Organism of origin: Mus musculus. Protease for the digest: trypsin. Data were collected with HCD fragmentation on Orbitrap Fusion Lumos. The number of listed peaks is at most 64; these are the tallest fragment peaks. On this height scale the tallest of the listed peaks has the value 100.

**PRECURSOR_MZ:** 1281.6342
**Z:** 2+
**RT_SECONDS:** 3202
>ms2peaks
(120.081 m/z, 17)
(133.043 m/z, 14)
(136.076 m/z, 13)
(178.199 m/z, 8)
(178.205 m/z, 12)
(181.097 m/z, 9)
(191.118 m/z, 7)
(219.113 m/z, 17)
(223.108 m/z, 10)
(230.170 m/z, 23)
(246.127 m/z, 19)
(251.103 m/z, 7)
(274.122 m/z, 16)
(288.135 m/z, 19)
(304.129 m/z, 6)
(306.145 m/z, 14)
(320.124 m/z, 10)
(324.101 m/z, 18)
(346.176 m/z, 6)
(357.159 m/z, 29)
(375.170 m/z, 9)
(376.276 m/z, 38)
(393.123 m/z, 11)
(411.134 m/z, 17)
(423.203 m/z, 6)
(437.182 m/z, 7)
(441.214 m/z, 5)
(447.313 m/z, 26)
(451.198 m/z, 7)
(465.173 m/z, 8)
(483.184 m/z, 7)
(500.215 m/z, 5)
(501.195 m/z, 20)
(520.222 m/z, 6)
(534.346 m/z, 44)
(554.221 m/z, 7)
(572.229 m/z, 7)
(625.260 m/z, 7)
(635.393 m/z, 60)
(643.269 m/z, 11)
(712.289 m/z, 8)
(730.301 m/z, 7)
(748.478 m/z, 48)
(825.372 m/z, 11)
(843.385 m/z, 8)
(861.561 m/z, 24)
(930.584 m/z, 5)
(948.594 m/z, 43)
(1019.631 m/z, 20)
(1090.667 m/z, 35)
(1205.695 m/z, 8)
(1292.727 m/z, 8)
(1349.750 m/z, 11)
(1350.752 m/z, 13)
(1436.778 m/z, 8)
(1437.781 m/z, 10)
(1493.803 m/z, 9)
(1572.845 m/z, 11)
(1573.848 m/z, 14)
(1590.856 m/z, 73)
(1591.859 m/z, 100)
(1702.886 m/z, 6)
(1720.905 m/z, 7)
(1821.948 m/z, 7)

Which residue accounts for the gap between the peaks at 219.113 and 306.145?
The step is 87.032; serine (S) has residue mass 87.032 and matches it.

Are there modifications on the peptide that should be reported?
Yes, the peptide carries carbamidomethylation on C5 and a TMT 6/10/11-plex tag on K23.

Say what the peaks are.
y1 = 376.276, y2 = 447.313, y3 = 534.346, y4 = 635.393, y5 = 748.478, y6 = 861.561, y7 = 948.594, y8 = 1019.631, y9 = 1090.667, y10 = 1205.695, y11 = 1292.727, y12 = 1349.750, y13 = 1436.778, y14 = 1493.803, y15 = 1590.856, b2 = 219.113, b3 = 306.145, y7-18 = 930.584, y15-18 = 1572.845, y16-17 = 1702.886, b3-18 = 288.135, b4-18 = 451.198, a2 = 191.118, int SY-28 = 223.108, int C(cam)L-28 = 246.127, int SY = 251.103, int C(cam)L = 274.122, int YC(cam) = 324.101, int C(cam)LT-18 = 357.159, int C(cam)LT = 375.170, int SYC(cam)-18 = 393.123, int SYC(cam) = 411.134, int PGSGSD = 501.195, imm. F = 120.081, imm. C(cam) = 133.043, imm. Y = 136.076, tag ion = 230.170, y12 M+1 = 1350.752, y13 M+1 = 1437.781, y15-18 M+1 = 1573.848, y15 M+1 = 1591.859

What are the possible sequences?
FASYC(cam)LTEPGSGSDAASLLTSAK(tmt) (0.99)

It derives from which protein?
Isobutyryl-CoA dehydrogenase, mitochondrial (Acad8, Q9D7B6), residues 153 to 175.

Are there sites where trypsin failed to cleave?
No missed sites.